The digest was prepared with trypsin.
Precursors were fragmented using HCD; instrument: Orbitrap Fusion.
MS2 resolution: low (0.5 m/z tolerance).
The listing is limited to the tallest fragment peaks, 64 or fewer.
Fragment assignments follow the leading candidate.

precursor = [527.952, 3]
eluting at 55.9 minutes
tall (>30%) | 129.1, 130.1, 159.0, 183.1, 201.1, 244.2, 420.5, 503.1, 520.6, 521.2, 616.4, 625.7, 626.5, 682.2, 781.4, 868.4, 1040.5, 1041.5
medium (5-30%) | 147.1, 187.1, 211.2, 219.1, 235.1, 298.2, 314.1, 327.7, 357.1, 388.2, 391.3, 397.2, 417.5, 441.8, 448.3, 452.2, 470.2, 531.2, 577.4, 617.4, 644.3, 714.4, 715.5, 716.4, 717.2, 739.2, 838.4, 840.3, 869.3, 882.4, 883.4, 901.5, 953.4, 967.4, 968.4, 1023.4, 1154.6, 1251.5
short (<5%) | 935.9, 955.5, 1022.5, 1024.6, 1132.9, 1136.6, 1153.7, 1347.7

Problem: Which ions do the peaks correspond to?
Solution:
- 219.1: b2+
- 314.1: b3-H2O+
- 391.3: y6++
- 417.5: y11+++
- 441.8: y7++
- 470.2: b9++
- 520.6: y9++
- 531.2: y4+
- 577.4: y10++
- 625.7: y11++
- 644.3: y5+
- 682.2: y12++
- 781.4: y6+
- 882.4: y7+
- 883.4: y7+ iso1
- 953.4: y8+
- 1022.5: y9-H2O+
- 1023.4: y9-NH3+
- 1024.6: y9-NH3+ iso1
- 1040.5: y9+
- 1041.5: y9+ iso1
- 1136.6: y10-NH3+
- 1153.7: y10+

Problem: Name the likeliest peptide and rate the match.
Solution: MSLPISATHLEINR [firm]